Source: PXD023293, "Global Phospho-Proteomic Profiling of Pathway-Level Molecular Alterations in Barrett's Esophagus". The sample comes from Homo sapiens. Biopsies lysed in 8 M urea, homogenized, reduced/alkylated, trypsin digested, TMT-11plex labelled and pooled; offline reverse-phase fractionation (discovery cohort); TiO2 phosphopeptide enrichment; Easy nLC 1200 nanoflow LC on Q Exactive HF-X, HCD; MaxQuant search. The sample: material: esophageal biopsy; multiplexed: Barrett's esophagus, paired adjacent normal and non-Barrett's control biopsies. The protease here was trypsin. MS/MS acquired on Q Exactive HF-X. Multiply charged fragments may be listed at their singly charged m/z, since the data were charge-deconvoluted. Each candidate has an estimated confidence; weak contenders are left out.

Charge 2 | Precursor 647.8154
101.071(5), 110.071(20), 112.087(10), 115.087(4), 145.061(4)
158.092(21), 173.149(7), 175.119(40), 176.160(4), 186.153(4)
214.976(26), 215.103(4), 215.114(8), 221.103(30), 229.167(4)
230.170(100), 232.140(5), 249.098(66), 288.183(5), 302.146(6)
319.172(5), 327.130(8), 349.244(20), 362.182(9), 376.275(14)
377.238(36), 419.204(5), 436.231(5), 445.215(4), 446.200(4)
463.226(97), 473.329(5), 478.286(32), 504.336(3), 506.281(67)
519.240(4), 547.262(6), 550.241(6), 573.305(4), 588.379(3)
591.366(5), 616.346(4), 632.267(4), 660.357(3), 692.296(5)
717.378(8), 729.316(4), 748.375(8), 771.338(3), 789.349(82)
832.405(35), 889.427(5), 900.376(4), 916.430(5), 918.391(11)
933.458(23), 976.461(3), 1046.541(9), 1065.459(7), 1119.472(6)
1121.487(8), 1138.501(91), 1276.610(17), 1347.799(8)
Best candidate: (tmt)-FEPGGDGSSGR
Certainty: very high
Chemical formula: C51[13C]4H84N15[15N]O20
Matched intensity: 59%
Backbone bonds with an ion: 10 of 10
Organism: Homo sapiens
Neutral mass: 1293.616 Da
Ions assigned:
  112.087 immonium R-NH3
  145.061 internal GS
  158.092 y1-NH3
  175.119 y1
  215.114 y2-NH3
  230.170 whole tag
  232.140 y2
  302.146 y3-NH3
  319.172 y3
  327.130 internal PGGD
  349.244 a1
  377.238 b1
  445.215 y5-H2O
  446.200 y5-NH3
  463.226 y5
  478.286 a2
  506.281 b2
  660.357 b4
  692.296 y8
  717.378 b5
  771.338 y9-H2O
  789.349 y9
  832.405 b6
  889.427 b7
  900.376 y10-H2O
  918.391 y10
  976.461 b8